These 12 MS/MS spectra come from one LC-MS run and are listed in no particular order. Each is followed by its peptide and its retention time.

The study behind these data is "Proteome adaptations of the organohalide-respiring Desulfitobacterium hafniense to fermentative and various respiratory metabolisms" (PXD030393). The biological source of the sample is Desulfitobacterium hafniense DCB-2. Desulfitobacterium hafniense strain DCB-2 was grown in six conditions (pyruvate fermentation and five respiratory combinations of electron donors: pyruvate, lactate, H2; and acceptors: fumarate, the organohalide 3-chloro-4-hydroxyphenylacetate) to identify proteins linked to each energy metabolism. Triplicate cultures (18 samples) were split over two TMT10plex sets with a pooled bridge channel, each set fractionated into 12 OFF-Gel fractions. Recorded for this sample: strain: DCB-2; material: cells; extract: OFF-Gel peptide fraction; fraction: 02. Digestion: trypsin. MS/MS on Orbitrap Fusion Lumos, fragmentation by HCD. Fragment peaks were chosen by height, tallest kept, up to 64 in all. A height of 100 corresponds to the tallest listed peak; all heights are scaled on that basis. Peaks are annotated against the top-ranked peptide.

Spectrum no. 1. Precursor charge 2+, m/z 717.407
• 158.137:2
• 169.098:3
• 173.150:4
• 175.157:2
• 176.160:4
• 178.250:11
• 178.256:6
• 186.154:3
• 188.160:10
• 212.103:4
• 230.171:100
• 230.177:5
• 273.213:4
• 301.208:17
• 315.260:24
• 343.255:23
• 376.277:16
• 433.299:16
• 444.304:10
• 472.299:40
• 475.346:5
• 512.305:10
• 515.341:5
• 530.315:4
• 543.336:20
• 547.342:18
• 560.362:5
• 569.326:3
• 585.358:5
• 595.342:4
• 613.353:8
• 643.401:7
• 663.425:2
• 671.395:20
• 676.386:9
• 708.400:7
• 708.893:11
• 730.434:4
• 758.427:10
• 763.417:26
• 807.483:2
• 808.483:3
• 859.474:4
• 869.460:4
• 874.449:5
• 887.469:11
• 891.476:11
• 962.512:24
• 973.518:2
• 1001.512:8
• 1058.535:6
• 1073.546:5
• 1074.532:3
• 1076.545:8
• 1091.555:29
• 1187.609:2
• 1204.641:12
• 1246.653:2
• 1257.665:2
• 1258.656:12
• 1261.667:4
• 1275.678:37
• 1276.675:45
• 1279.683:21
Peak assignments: y1 +K[TMT6plex] = 376.277 | y2 +G = 433.299 | y3 +N = 547.342 | y4 +E = 676.386 | y5 +S = 763.417 | y6 +Q = 891.476 | y7 +A = 962.512 | y8 +E = 1091.555 | b1 +[TMT6plex]-I = 343.255 | b2 +E = 472.299 | b3 +A = 543.336 | b4 +Q = 671.395 | b5 +S = 758.427 | b6 +E = 887.469 | b7 +N = 1001.512 | b8 +G = 1058.535 | y3-NH3 = 530.315 | y6-NH3 = 874.449 | y8-H2O = 1073.546 | y8-NH3 = 1074.532 | b6-H2O = 869.460 | a1 = 315.260 | a2 = 444.304 | a3 = 515.341 | a4 = 643.401 | a5 = 730.434 | a6 = 859.474 | a7 = 973.518 | p-H2O^2 = 708.400 | p-NH3^2 = 708.893 | tag ion = 230.171
Interpretation: [TMT6plex]-IEAQSENGK[TMT6plex]
ID confidence: near certain, 99%
RT (min): 58.0

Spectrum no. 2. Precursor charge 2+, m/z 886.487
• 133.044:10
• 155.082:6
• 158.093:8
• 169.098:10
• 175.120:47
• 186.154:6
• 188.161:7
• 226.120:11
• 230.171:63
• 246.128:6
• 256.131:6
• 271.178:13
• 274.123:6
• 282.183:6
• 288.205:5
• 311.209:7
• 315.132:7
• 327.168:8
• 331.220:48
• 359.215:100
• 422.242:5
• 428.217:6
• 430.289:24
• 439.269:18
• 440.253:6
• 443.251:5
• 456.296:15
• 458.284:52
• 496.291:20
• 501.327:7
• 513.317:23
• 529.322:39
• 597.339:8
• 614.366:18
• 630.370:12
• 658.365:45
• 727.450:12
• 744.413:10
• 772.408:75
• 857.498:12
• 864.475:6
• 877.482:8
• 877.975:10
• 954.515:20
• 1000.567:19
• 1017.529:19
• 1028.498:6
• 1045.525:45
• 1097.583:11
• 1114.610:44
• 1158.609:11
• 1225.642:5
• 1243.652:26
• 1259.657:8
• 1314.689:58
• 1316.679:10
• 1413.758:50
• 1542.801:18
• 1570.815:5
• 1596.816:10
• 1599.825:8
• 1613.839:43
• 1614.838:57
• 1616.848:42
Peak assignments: y1 +R = 175.120 | y2 +L = 288.205 | y4 +PA = 456.296 | y5 +G = 513.317 | y6 +T = 614.366 | y7 +I = 727.450 | y9 +LC[Carbamidomethyl] = 1000.567 | y10 +N = 1114.610 | y11 +E = 1243.652 | y12 +A = 1314.689 | y13 +V = 1413.758 | b1 +[TMT6plex]-E = 359.215 | b2 +V = 458.284 | b3 +A = 529.322 | b4 +E = 658.365 | b5 +N = 772.408 | b7 +LC[Carbamidomethyl] = 1045.525 | b8 +I = 1158.609 | b9 +T = 1259.657 | b10 +G = 1316.679 | y1-NH3 = 158.093 | y2-NH3 = 271.178 | y4-NH3 = 439.269 | y5-NH3 = 496.291 | y6-NH3 = 597.339 | y10-NH3 = 1097.583 | y11-H2O = 1225.642 | b7-NH3 = 1028.498 | a1 = 331.220 | a2 = 430.289 | a3 = 501.327 | a4 = 630.370 | a5 = 744.413 | a7 = 1017.529 | p-H2O^2 = 877.482 | p-NH3^2 = 877.975 | internal-GP = 155.082 | internal-PA = 169.098 | internal-GPA = 226.120 | internal-LC[Carbamidomethyl]-CO = 246.128 | internal-TGP = 256.131 | internal-LC[Carbamidomethyl] = 274.123 | internal-PAL = 282.183 | internal-AEN = 315.132 | internal-TGPA = 327.168 | internal-AENL = 428.217 | imm(C(cam)) = 133.044 | tag ion = 230.171
Interpretation: [TMT6plex]-EVAENLC[Carbamidomethyl]ITGPALR
ID confidence: near certain, 99%
RT (min): 89.3

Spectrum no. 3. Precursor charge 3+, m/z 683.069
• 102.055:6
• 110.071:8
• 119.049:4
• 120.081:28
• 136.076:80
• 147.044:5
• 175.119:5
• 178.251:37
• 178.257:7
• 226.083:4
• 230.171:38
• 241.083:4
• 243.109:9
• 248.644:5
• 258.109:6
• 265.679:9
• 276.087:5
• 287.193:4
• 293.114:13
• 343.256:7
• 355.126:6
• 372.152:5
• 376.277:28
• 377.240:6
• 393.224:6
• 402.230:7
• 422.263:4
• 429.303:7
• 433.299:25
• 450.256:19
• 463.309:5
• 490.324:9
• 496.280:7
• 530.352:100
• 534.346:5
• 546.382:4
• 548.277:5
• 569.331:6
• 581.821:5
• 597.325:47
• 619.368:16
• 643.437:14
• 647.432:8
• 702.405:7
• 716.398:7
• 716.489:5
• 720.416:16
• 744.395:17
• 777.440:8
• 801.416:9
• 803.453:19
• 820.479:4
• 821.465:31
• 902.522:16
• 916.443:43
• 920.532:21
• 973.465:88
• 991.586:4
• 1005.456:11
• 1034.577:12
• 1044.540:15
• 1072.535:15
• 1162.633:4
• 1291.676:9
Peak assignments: y1 +K[TMT6plex] = 376.277 | y2 +G = 433.299 | y3 +P = 530.352 | y3^2 = 265.679 | y4 +I = 643.437 | b1 +[TMT6plex]-F = 377.240 | b2 +L = 490.324 | b3 +E = 619.368 | b4 +T = 720.416 | b5 +T = 821.465 | b6 +V = 920.532 | b7 +N = 1034.577 | b8 +Q = 1162.633 | b9 +E = 1291.676 | b4-H2O = 702.405 | b5-H2O = 803.453 | b6-H2O = 902.522 | internal-NQE = 372.152 | imm(E) = 102.055 | imm(F) = 120.081 | tag ion = 230.171
Interpretation: [TMT6plex]-FLETTVNQEIIPGK[TMT6plex]
ID confidence: near certain, 99%
RT (min): 103.3

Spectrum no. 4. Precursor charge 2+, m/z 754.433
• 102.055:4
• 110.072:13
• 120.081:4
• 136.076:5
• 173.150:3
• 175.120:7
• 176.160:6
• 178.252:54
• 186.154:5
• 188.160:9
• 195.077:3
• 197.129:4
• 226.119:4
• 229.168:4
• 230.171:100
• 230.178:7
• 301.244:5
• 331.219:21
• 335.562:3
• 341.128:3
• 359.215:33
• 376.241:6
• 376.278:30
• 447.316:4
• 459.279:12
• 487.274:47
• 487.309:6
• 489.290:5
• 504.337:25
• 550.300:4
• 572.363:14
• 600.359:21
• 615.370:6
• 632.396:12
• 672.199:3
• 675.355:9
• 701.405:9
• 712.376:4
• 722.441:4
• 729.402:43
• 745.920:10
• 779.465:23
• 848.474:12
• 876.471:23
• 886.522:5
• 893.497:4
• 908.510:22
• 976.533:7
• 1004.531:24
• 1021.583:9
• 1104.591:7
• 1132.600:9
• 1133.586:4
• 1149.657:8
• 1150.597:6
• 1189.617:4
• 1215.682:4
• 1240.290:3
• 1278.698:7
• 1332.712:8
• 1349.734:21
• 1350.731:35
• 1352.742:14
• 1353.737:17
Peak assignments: y1 +K[TMT6plex] = 376.278 | y2 +Q = 504.337 | y3 +Q = 632.396 | y4 +F = 779.465 | y5 +E = 908.510 | y7 +QL = 1149.657 | b1 +[TMT6plex]-E = 359.215 | b2 +Q = 487.274 | b3 +L = 600.359 | b4 +E = 729.402 | b5 +F = 876.471 | b6 +Q = 1004.531 | b7 +Q = 1132.600 | y2-NH3 = 487.309 | y3-NH3 = 615.370 | b4-NH3 = 712.376 | a1 = 331.219 | a2 = 459.279 | a3 = 572.363 | a4 = 701.405 | a5 = 848.474 | a6 = 976.533 | a7 = 1104.591 | p-NH3^2 = 745.920 | imm(E) = 102.055 | imm(F) = 120.081 | tag ion = 230.171
Interpretation: [TMT6plex]-EQLEFQQK[TMT6plex]
ID confidence: near certain, 99%
RT (min): 73.5

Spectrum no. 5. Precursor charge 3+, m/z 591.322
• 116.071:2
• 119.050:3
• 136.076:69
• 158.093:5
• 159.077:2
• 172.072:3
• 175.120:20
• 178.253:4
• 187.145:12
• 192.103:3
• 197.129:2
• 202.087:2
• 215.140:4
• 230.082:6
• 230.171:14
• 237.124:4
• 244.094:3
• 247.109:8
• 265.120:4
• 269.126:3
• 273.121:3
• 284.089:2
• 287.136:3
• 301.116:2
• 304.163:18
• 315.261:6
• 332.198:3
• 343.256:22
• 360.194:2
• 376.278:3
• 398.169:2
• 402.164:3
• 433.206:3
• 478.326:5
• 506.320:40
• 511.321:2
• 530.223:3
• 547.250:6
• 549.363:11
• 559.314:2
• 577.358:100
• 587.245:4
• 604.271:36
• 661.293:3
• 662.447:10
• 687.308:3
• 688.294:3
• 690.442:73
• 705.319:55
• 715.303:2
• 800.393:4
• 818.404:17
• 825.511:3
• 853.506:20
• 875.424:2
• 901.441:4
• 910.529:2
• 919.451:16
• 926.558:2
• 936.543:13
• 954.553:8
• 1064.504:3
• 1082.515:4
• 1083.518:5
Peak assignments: y1 +R = 175.120 | y2 +E = 304.163 | y3 +E = 433.206 | y4 +N = 547.250 | y5 +G = 604.271 | y6 +T = 705.319 | y7 +L = 818.404 | y8 +T = 919.451 | y9 +Y = 1082.515 | b1 +[TMT6plex]-L = 343.256 | b2 +Y = 506.320 | b3 +A = 577.358 | b4 +I = 690.442 | b5 +Y = 853.506 | b6 +T = 954.553 | y1-NH3 = 158.093 | y2-NH3 = 287.136 | y4-NH3 = 530.223 | y4-H2O^2 = 265.120 | y5-NH3 = 587.245 | y6-H2O = 687.308 | y6-NH3 = 688.294 | y7-H2O = 800.393 | y8-H2O = 901.441 | y9-H2O = 1064.504 | b6-H2O = 936.543 | a1 = 315.261 | a2 = 478.326 | a3 = 549.363 | a4 = 662.447 | a5 = 825.511 | a6 = 926.558 | internal-TG = 159.077 | internal-GN = 172.072 | internal-TL-CO = 187.145 | internal-TL-H2O = 197.129 | internal-TL = 215.140 | internal-NE = 244.094 | internal-TGN = 273.121 | internal-GNE = 301.116 | internal-TGNE = 402.164 | imm(Y) = 136.076 | tag ion = 230.171 | y9+i = 1083.518
Interpretation: [TMT6plex]-LYAIYTLTGNEER
ID confidence: near certain, 99%
RT (min): 101.6

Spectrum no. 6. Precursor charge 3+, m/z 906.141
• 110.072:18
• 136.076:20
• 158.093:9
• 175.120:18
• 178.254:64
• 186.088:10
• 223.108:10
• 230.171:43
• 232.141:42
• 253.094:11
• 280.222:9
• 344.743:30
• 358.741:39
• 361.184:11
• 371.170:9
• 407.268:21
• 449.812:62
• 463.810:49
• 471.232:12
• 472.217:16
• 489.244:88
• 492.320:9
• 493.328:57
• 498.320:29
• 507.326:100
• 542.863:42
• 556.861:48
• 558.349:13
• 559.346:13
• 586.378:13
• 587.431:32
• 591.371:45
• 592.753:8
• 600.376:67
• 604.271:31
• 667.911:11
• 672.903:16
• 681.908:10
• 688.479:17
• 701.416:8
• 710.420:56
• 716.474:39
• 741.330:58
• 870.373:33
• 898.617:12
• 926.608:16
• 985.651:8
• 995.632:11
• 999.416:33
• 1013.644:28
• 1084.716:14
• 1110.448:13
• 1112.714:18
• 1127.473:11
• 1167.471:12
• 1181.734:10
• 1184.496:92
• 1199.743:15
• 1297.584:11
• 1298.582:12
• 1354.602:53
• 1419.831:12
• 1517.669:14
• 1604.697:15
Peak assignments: y1 +R = 175.120 | y2 +G = 232.141 | y3 +E = 361.184 | y4 +Q = 489.244 | y5 +D = 604.271 | y6 +H = 741.330 | y6^2 = 371.170 | y7 +E = 870.373 | y8 +E = 999.416 | y9 +Q = 1127.473 | y10 +G = 1184.496 | y10^2 = 592.753 | y11 +I = 1297.584 | y12 +G = 1354.602 | y13 +Y = 1517.669 | y14 +S = 1604.697 | b1 +[TMT6plex]-K[TMT6plex] = 587.431 | b2 +E = 716.474 | b2^2 = 358.741 | b3^2 +P = 407.268 | b4 +L = 926.608 | b4^2 = 463.810 | b5 +S = 1013.644 | b5^2 = 507.326 | b6 +V = 1112.714 | b6^2 = 556.861 | b7 +S = 1199.743 | b7^2 = 600.376 | b8^2 +Y = 681.908 | b9 +G = 1419.831 | b9^2 = 710.420 | y1-NH3 = 158.093 | y4-H2O = 471.232 | y4-NH3 = 472.217 | y9-NH3 = 1110.448 | y10-NH3 = 1167.471 | b5-H2O = 995.632 | b5-H2O^2 = 498.320 | b7-H2O = 1181.734 | b7-H2O^2 = 591.371 | b8-H2O^2 = 672.903 | b9-H2O^2 = 701.416 | a2 = 688.479 | a4 = 898.617 | a5 = 985.651 | a6 = 1084.716 | internal-GQ = 186.088 | internal-HD = 253.094 | imm(H) = 110.072 | imm(Y) = 136.076 | tag ion = 230.171 | y11+i = 1298.582
Interpretation: [TMT6plex]-K[TMT6plex]EPLSVSYGIGQEEHDQEGR
ID confidence: near certain, 99%
RT (min): 72.0

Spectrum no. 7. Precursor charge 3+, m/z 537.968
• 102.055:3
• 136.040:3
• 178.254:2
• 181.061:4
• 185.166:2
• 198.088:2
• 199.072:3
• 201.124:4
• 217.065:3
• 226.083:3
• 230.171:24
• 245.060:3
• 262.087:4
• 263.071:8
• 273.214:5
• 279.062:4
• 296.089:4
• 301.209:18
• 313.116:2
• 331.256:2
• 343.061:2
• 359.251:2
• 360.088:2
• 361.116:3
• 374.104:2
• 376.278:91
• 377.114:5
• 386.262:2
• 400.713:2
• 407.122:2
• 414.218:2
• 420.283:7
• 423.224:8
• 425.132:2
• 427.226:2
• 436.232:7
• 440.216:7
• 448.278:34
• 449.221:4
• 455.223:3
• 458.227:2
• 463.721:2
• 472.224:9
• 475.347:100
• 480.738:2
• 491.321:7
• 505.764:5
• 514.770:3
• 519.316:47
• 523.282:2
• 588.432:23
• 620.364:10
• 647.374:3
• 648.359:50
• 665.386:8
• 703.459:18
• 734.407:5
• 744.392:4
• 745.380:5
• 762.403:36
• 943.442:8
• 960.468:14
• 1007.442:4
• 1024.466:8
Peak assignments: y1 +K[TMT6plex] = 376.278 | y2 +V = 475.347 | y3 +L = 588.432 | y4 +D = 703.459 | b1 +[TMT6plex]-A = 301.209 | b2 +F = 448.278 | b3 +A = 519.316 | b4 +E = 648.359 | b5 +N = 762.403 | b7 +M[Oxidation]D = 1024.466 | y1-NH3 = 359.251 | b5-H2O = 744.392 | b5-NH3 = 745.380 | b7-CH4SO = 960.468 | b7-NH3 = 1007.442 | a1 = 273.214 | a2 = 420.283 | a3 = 491.321 | a4 = 620.364 | a5 = 734.407 | internal-NM[Oxidation] = 262.087 | internal-M[Oxidation]D = 263.071 | internal-NM[Oxidation]D = 377.114 | imm(E) = 102.055 | tag ion = 230.171
Interpretation: [TMT6plex]-AFAENM[Oxidation]DLVK[TMT6plex]
ID confidence: near certain, 99%
RT (min): 81.1

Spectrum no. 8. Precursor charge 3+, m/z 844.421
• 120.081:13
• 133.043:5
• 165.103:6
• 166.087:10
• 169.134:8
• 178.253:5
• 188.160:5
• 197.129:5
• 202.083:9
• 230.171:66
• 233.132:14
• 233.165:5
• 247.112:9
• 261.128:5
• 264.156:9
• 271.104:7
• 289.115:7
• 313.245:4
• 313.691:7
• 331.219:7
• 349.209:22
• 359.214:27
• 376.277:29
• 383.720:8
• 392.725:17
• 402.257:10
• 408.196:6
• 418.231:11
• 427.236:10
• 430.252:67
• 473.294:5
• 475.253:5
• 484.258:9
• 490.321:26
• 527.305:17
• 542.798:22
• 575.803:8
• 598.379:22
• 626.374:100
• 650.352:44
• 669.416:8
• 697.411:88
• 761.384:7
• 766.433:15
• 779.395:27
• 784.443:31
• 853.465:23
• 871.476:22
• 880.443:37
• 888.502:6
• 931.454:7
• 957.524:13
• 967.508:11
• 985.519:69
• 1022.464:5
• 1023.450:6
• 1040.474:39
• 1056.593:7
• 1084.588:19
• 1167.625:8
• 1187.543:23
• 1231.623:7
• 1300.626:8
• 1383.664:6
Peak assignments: y1 +K[TMT6plex] = 376.277 | y2 +N = 490.321 | y3 +C[Carbamidomethyl] = 650.352 | y4 +E = 779.395 | y5 +T = 880.443 | y6 +C[Carbamidomethyl] = 1040.474 | y7 +F = 1187.543 | y8 +L = 1300.626 | b1 +[TMT6plex]-E = 359.214 | b2 +A = 430.252 | b3 +P = 527.305 | b4 +V = 626.374 | b5 +A = 697.411 | b6 +S = 784.443 | b7 +S = 871.476 | b8 +N = 985.519 | b9 +V = 1084.588 | b10 +M[Oxidation] = 1231.623 | y2-NH3 = 473.294 | y4-H2O = 761.384 | y6-H2O = 1022.464 | y6-NH3 = 1023.450 | y9-CH4SO = 1383.664 | b6-H2O = 766.433 | b7-H2O = 853.465 | b8-H2O = 967.508 | b10-CH4SO = 1167.625 | a1 = 331.219 | a2 = 402.257 | a4 = 598.379 | a5 = 669.416 | a8 = 957.524 | a9 = 1056.593 | internal-PV-CO = 169.134 | internal-PV = 197.129 | internal-SN = 202.083 | internal-M[Oxidation]L-CO = 233.132 | internal-VM[Oxidation] = 247.112 | internal-M[Oxidation]L = 261.128 | internal-SSN-H2O = 271.104 | internal-SSN = 289.115 | internal-M[Oxidation]LF = 408.196 | imm(F) = 120.081 | imm(C(cam)) = 133.043 | tag ion = 230.171
Interpretation: [TMT6plex]-EAPVASSNVM[Oxidation]LFC[Carbamidomethyl]TEC[Carbamidomethyl]NK[TMT6plex]
ID confidence: near certain, 99%
RT (min): 88.0

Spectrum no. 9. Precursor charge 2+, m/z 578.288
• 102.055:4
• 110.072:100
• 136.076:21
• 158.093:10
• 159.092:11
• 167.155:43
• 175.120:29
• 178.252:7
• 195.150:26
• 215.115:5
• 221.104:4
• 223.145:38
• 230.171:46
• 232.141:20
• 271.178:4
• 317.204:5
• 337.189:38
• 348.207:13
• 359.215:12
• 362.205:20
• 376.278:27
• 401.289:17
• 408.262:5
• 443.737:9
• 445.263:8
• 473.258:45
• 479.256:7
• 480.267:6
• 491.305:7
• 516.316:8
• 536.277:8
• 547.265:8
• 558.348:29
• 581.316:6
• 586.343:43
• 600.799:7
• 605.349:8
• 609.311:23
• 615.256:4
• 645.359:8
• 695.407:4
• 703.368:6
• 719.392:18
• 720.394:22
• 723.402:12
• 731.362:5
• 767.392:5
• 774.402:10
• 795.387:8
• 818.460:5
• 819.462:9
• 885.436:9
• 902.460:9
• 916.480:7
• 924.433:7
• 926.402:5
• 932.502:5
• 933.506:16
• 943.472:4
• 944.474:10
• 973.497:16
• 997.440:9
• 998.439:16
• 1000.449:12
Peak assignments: y1 +R = 175.120 | y2 +G = 232.141 | y4 +WE = 547.265 | b1 +[TMT6plex]-S = 317.204 | b2 +Y = 480.267 | b3 +E = 609.311 | b4 +W = 795.387 | b5 +E = 924.433 | y1-NH3 = 158.093 | y2-NH3 = 215.115 | a3 = 581.316 | a4 = 767.392 | imm(E) = 102.055 | imm(Y) = 136.076 | imm(W) = 159.092 | tag ion = 230.171
Interpretation: [TMT6plex]-SYEWEGR
ID confidence: near certain, 99%
RT (min): 64.2

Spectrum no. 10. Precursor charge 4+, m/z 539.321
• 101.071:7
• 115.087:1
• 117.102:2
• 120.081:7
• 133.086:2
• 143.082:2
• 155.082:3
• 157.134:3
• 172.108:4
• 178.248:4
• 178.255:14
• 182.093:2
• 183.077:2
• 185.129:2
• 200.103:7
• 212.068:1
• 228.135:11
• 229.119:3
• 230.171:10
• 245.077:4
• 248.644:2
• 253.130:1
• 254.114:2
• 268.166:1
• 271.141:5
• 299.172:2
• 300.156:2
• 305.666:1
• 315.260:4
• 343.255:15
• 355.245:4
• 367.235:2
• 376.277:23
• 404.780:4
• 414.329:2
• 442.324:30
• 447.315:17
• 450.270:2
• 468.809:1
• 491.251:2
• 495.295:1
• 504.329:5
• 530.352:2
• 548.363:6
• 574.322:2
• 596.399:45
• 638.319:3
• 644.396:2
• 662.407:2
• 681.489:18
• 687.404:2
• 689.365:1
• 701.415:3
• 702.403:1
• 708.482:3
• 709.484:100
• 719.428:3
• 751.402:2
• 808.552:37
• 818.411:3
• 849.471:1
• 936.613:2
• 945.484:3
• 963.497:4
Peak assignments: y1 +K[TMT6plex] = 376.277 | y2 +A = 447.315 | y3 +T = 548.363 | y4 +N = 662.407 | y5 +G = 719.428 | y7 +DE = 963.497 | b1 +[TMT6plex]-I = 343.255 | b2 +V = 442.324 | b4 +PG = 596.399 | b5 +L = 709.484 | b6 +V = 808.552 | b7 +Q = 936.613 | y3-H2O = 530.352 | y4-H2O = 644.396 | y5-H2O = 701.415 | y5-NH3 = 702.403 | y7-H2O = 945.484 | a1 = 315.260 | a2 = 414.329 | a5 = 681.489 | internal-AA-CO = 115.087 | internal-AA = 143.082 | internal-PG = 155.082 | internal-AL-CO = 157.134 | internal-QA-CO = 172.108 | internal-AL = 185.129 | internal-QA = 200.103 | internal-VQ = 228.135 | internal-LD = 229.119 | internal-DE = 245.077 | internal-PGL = 268.166 | internal-QAA = 271.141 | internal-VQA = 299.172 | internal-ALD = 300.156 | internal-VPGL = 367.235 | internal-PGLVQ = 495.295 | imm(Q) = 101.071 | tag ion = 230.171
Interpretation: [TMT6plex]-IVPGLVQAALDEGNTAK[TMT6plex]
ID confidence: near certain, 99%
RT (min): 115.7

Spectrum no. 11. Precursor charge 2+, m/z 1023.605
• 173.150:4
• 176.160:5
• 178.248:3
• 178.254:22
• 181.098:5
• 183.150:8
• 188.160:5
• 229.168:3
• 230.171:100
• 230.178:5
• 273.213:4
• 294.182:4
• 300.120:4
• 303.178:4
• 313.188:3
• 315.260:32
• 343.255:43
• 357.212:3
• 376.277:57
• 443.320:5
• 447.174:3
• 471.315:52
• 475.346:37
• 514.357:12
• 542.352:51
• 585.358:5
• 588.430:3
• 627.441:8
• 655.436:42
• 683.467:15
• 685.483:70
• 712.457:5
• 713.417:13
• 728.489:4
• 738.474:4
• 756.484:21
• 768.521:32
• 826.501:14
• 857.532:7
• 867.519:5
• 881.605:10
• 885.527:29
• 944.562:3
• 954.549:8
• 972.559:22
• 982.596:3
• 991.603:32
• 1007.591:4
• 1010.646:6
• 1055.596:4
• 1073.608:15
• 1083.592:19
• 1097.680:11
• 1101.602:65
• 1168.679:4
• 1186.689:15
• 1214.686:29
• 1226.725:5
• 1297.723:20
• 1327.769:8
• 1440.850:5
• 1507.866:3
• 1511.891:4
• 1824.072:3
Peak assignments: y1 +K[TMT6plex] = 376.277 | y2 +V = 475.346 | y3 +I = 588.430 | y4 +P = 685.483 | b1 +[TMT6plex]-I = 343.255 | b2 +Q = 471.315 | b3 +A = 542.352 | b4 +L = 655.436 | b5 +T = 756.484 | b6 +E = 885.527 | b7 +S = 972.559 | b8 +E = 1101.602 | b9 +I = 1214.686 | y5-CH4SO = 768.521 | y6-CH4SO = 881.605 | y7-CH4SO = 1010.646 | y8-CH4SO = 1097.680 | y9-CH4SO = 1226.725 | y10-CH4SO = 1327.769 | y11-CH4SO = 1440.850 | y12-CH4SO = 1511.891 | b5-H2O = 738.474 | b6-H2O = 867.519 | b7-H2O = 954.549 | b8-H2O = 1083.592 | b10-CH4SO = 1297.723 | b12-CH4SO = 1507.866 | a1 = 315.260 | a2 = 443.320 | a3 = 514.357 | a4 = 627.441 | a5 = 728.489 | a6 = 857.532 | a7 = 944.562 | a8 = 1073.608 | a9 = 1186.689 | p-CH4SO^2 = 991.603 | internal-QAL = 313.188 | internal-TESE = 447.174 | tag ion = 230.171
Interpretation: [TMT6plex]-IQALTESEIM[Oxidation]PIVK[TMT6plex]
ID confidence: near certain, 99%
Another precursor seems to contribute: [TMT6plex]-LNQQLPTVITSNLSLEEM[Oxidation]EEHLGAR, 3+, precursor 1023.21. Ions: y3 = 303.178 | b3 = 585.358 | b4 = 713.417 | b5 = 826.501
RT (min): 102.6

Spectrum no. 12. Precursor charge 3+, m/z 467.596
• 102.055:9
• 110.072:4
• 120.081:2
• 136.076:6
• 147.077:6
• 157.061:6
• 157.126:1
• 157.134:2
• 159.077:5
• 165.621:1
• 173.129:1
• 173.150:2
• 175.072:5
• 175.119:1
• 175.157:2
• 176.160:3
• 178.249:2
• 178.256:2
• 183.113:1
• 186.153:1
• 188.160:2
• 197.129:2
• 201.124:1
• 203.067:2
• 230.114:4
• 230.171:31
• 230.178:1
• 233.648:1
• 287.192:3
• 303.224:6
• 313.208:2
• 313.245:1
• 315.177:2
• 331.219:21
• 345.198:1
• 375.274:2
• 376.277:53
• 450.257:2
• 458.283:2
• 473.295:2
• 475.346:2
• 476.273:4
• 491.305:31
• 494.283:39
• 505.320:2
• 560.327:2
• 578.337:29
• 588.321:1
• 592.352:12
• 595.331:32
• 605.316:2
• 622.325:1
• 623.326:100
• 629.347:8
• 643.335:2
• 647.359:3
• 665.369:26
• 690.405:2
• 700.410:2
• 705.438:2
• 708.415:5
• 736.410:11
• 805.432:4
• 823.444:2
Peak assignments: y1 +K[TMT6plex] = 376.277 | y2 +D = 491.305 | y3 +S = 578.337 | y4 +S = 665.369 | b1 +[TMT6plex]-T = 331.219 | b2 +Y = 494.283 | b3 +E = 623.326 | b4 +I = 736.410 | b5 +S = 823.444 | y2-H2O = 473.295 | y3-H2O = 560.327 | y4-H2O = 647.359 | b2-H2O = 476.273 | b3-H2O = 605.316 | b5-H2O = 805.432 | a1 = 303.224 | a3 = 595.331 | a4 = 708.415 | internal-SS-CO = 147.077 | internal-SS-H2O = 157.061 | internal-IS-CO = 173.129 | internal-SS = 175.072 | internal-IS-H2O = 183.113 | internal-IS = 201.124 | internal-SD = 203.067 | imm(E) = 102.055 | imm(Y) = 136.076 | tag ion = 230.171
Interpretation: [TMT6plex]-TYEISSDK[TMT6plex]
ID confidence: near certain, 99%
RT (min): 67.2